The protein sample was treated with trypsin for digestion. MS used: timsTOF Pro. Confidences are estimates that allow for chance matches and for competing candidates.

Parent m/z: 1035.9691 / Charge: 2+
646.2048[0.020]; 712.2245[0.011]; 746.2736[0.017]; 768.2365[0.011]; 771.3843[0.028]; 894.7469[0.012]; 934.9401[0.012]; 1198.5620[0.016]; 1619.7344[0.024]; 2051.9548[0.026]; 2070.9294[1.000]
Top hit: SDDAEEVKPAEEPPTAEEK
Est. probability: 60%
Observed mass: 2069.924 Da
Peak labels: 771.3843 = y(7), 934.9401 = y(17)^2+, 746.2736 = b(7), 2070.9294 = parent